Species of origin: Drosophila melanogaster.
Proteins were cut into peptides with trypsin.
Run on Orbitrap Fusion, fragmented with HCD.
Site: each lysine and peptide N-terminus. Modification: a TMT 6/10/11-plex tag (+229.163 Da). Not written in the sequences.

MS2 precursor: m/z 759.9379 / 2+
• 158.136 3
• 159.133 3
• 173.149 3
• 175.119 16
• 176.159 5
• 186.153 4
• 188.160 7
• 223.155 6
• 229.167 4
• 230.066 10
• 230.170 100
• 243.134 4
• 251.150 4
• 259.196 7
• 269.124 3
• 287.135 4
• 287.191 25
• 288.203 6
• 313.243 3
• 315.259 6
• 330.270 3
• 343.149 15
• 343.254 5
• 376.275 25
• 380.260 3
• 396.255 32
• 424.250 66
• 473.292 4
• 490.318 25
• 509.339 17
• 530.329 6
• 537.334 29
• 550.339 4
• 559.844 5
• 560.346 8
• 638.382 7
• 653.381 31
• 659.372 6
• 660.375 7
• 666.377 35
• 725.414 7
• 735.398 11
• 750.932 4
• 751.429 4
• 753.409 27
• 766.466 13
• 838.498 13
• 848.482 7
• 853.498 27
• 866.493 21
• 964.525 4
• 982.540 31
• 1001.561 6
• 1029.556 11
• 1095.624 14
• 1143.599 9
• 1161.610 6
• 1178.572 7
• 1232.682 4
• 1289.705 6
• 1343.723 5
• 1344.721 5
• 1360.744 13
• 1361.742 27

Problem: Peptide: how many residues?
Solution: 9 residues.

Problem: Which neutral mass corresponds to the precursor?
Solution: From (m/z − 1.00728) × 2 we get 1517.861 Da.

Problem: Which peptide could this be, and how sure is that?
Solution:
* GHIESLYNK (99%)

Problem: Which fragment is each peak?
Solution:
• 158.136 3 ?
• 159.133 3 ?
• 173.149 3 ?
• 175.119 16 ?
• 176.159 5 ?
• 186.153 4 ?
• 188.160 7 ?
• 223.155 6 internal HI-CO
• 229.167 4 ?
• 230.066 10 ?
• 230.170 100 cleaved tag
• 243.134 4 internal IE
• 251.150 4 internal HI
• 259.196 7 a1+
• 269.124 3 ?
• 287.135 4 ?
• 287.191 25 b1+
• 288.203 6 ?
• 313.243 3 ?
• 315.259 6 ?
• 330.270 3 ?
• 343.149 15 ?
• 343.254 5 ?
• 376.275 25 y1+
• 380.260 3 ?
• 396.255 32 a2+
• 424.250 66 b2+
• 473.292 4 y2-NH3+
• 490.318 25 y2+
• 509.339 17 a3+
• 530.329 6 ?
• 537.334 29 b3+
• 550.339 4 ?
• 559.844 5 ?
• 560.346 8 ?
• 638.382 7 a4+
• 653.381 31 y3+
• 659.372 6 ?
• 660.375 7 ?
• 666.377 35 b4+
• 725.414 7 a5+
• 735.398 11 b5-H2O+
• 750.932 4 precursor-H2O++
• 751.429 4 precursor-NH3++
• 753.409 27 b5+
• 766.466 13 y4+
• 838.498 13 a6+
• 848.482 7 b6-H2O+
• 853.498 27 y5+
• 866.493 21 b6+
• 964.525 4 y6-H2O+
• 982.540 31 y6+
• 1001.561 6 a7+
• 1029.556 11 b7+
• 1095.624 14 y7+
• 1143.599 9 b8+
• 1161.610 6 ?
• 1178.572 7 ?
• 1232.682 4 y8+
• 1289.705 6 ?
• 1343.723 5 ?
• 1344.721 5 ?
• 1360.744 13 ?
• 1361.742 27 ?

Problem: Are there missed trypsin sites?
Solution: There are none.

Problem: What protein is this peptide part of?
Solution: RH21839p (CG41623-RA, D2NUK7), residues 55 to 63; it is shared, with other genes numbering 1.

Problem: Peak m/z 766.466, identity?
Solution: m/z: 766.466 | Ion: y4+ | Description: the last 4 residues (LYNK), charge 1+